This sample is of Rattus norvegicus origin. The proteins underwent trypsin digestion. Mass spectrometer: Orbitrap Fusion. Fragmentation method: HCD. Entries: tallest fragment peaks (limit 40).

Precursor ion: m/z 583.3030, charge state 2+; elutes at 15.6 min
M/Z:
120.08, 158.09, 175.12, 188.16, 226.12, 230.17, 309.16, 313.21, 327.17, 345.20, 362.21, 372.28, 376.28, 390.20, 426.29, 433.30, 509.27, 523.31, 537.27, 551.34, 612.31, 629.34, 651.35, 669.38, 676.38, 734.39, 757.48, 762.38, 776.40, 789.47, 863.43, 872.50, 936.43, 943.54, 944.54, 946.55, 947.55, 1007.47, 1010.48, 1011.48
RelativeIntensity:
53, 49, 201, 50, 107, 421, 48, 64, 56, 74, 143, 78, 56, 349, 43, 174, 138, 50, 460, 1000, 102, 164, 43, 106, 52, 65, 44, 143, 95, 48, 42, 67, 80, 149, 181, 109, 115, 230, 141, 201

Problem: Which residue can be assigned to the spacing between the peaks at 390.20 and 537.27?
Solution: Subtraction gives 147.07, which matches the residue mass of phenylalanine (F) (147.07).

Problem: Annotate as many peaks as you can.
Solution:
* 120.08 = imm(F)
* 158.09 = y1-17
* 175.12 = y1
* 230.17 = whole tag
* 309.16 = internal-PQT-18
* 327.17 = internal-PQT
* 362.21 = a1
* 390.20 = b1
* 509.27 = a2
* 537.27 = b2
* 612.31 = y5-17
* 629.34 = y5
* 734.39 = a4
* 762.38 = b4
* 776.40 = y6
* 863.43 = b5

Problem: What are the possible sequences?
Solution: [TMT6plex]-C[Carbamidomethyl]FPQTQR - 0.99